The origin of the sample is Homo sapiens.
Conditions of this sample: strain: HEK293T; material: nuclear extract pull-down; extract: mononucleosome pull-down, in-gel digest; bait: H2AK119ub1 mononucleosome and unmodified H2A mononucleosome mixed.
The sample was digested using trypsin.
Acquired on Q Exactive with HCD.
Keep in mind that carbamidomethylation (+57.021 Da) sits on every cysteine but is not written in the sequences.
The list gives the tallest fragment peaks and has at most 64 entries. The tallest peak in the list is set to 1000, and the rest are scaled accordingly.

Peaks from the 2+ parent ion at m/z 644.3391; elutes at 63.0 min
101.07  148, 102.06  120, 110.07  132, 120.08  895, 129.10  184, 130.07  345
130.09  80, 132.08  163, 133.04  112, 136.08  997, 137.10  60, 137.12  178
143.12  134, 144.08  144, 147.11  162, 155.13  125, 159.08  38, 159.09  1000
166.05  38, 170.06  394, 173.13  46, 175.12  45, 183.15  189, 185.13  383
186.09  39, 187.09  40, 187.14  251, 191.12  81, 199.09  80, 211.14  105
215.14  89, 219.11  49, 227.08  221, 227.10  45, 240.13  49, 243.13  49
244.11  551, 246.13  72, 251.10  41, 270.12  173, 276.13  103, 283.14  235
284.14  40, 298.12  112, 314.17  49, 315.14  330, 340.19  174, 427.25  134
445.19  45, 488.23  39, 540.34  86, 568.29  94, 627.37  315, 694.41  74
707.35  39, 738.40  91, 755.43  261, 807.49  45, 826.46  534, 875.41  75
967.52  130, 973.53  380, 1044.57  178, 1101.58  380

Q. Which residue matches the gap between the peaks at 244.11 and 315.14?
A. Observed 71.03, residue mass 71.04, matched to alanine (A).

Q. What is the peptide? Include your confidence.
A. WGAFAQSILER(+10)
ID confidence: 99%

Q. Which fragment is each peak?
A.
101.07	Q immonium
102.06	E immonium
120.08	F immonium
159.09	W immonium
185.13	y1
191.12	int AF-CO
215.14	int LE-CO
219.11	int AF
243.13	int LE
244.11	b2
276.13	int GAF
314.17	y2
315.14	b3
427.25	y3
540.34	y4
627.37	y5
738.40	y6-NH3
755.43	y6
826.46	y7
973.53	y8
1044.57	y9
1101.58	y10